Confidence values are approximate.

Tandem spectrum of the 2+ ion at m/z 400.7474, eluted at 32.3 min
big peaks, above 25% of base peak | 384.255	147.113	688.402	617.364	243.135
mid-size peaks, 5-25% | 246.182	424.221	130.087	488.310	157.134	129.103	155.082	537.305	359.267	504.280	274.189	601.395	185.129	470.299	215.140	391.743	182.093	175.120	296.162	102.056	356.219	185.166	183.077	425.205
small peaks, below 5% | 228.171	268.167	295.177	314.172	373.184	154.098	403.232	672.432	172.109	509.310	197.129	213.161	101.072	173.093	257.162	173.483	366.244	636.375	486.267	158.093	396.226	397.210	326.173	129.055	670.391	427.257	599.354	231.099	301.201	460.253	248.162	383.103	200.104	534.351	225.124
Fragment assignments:
| m/z | ion |
|---|---|
| 147.113 | y1 +K |
| 246.182 | y2 +V |
| 359.267 | y3 +I |
| 488.310 | y4 +E |
| 601.395 | y5 +L |
| 301.201 | y5^2+ |
| 672.432 | y6 +A |
| 200.104 | b2 +QA |
| 129.103 | y1-H2O |
| 130.087 | y1-NH3 |
| 228.171 | y2-H2O |
| 470.299 | y4-H2O |
| 182.093 | b2-H2O |
| 183.077 | b2-NH3 |
| 295.177 | b3-H2O |
| 296.162 | b3-NH3 |
| 424.221 | b4-H2O |
| 425.205 | b4-NH3 |
| 537.305 | b5-H2O |
| 636.375 | b6-H2O |
| 101.072 | a1 |
| 172.109 | a2 |
| 391.743 | prec-H2O^2+ |
| 314.172 | internal ALE |
| 356.219 | internal LEI |
| 427.257 | internal ALEI |
| 102.056 | imm E |
Leading candidate: QALEIVK
Certainty: high
Precursor mass error: -0.1 ppm
Matched intensity: 45%
Bonds covered: 6 of 6
Source protein: Transcriptional regulator, putative (DVU_3080, Q726M6)
Location: 7-13
Precursor neutral mass: 799.480 Da
Residues whose order the peaks leave open: none

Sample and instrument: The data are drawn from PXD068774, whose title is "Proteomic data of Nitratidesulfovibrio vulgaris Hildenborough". The sample material stems from Nitratidesulfovibrio vulgaris str. Hildenborough. Experimental condition: strain: Hildenborough DSM 644; material: whole cell pellet; treatment: no sulfamethoxazole; dose: 0 µM; medium: hydrogen, acetate, sulfate; time: day 31, late stationary phase; extract: tryptic digest of crude extract. Digest: trypsin. Recorded with HCD fragmentation (instrument: Orbitrap Fusion).